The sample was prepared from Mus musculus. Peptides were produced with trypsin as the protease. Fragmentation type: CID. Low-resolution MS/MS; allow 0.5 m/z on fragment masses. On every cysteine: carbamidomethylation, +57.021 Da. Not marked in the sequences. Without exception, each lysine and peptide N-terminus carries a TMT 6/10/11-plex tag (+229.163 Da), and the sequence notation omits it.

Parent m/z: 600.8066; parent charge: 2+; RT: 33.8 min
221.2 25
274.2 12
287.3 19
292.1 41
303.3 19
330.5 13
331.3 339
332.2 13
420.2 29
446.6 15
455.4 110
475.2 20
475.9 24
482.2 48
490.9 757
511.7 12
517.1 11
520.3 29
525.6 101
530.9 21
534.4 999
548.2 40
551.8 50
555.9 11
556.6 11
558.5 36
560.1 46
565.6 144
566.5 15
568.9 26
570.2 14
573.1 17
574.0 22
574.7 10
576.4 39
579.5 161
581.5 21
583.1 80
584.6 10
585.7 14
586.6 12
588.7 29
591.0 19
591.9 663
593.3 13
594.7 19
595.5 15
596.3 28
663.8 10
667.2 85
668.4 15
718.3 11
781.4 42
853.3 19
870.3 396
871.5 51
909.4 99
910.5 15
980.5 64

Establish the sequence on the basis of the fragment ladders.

The precursor appears at m/z 600.8066 with charge 2+; its neutral mass is 1199.599 Da.

From a start of water plus a proton (19.018), the y ions read from the C-terminal end:
y2 221.2: +202.2 = possibly A + M, or D + S, or T + T (order not shown)
y3 292.1: +70.9 = A
y4 420.2: +128.1 = Q
y5 534.4: +114.2 = N
y 870.3: +335.9 = an open gap
Last y ion to whole peptide (MH+): 330.3 = T with the terminal +229.16

Reading from the N-terminal end, the b series starts at a proton (1.007):
b1 331.3: +330.3 = T with the terminal +229.16
b3 525.6: +194.3 = possibly G + H, or P + P (order not shown)
b4 596.3: +70.7 = A
b5 667.2: +70.9 = A
b6 781.4: +114.2 = N
b7 909.4: +128.0 = Q
b8 980.5: +71.1 = A
What is left from the last b ion to MH+ less water: 202.1 = possibly A + M, or D + S, or T + T (order not shown)

That gives T[194.3]AANQA[202.2]; these steps do not settle the rest.

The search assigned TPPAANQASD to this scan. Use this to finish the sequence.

PP weighs 194.106, for the gap of 194.3.
SD weighs 202.059, for the gap of 202.2.
Whole peptide: calculated 1199.599 Da, measured 1199.599.

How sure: 99%
Explained peaks:
mz,ion
221.2,y2+
292.1,y3+
331.3,b1+
420.2,y4+
525.6,b3+
534.4,y5+
591.9,precursor-H2O++
596.3,b4+
667.2,b5+
668.4,b5+ isotope
781.4,b6+
870.3,y9+
871.5,y9+ isotope
909.4,b7+
910.5,b7+ isotope
980.5,b8+